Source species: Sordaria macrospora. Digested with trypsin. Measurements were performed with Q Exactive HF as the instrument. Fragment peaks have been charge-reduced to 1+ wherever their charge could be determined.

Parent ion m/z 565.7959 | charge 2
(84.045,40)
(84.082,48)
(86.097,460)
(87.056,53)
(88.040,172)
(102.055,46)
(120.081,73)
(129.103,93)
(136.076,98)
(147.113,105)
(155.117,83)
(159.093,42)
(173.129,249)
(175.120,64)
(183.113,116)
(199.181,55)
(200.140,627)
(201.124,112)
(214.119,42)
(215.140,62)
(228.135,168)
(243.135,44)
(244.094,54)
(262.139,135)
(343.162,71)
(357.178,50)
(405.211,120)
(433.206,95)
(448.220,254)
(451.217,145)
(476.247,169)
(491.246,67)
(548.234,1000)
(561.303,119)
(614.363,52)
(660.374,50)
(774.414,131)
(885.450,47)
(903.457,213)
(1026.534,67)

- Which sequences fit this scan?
  NLENVLWDK
Confidence: 0.99

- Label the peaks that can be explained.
  84.045: Imm-E-H2O
84.082: Imm-K-NH3
86.097: Imm-L/I
87.056: a1
88.040: Imm-D
102.055: Imm-E
129.103: y1-H2O
147.113: y1
159.093: Imm-W
200.140: a2
214.119: int(NV)
215.140: int(LE-CO)
228.135: b2
243.135: int(LE)
244.094: int(EN)
262.139: y2
343.162: int(ENV)
357.178: b3
448.220: y3
561.303: y4
660.374: y5
774.414: y6
885.450: y7-H2O
903.457: y7

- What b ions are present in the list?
  b2 and b3.

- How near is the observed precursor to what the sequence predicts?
  Calculation gives m/z 565.7957, hence an error of +0.4 ppm.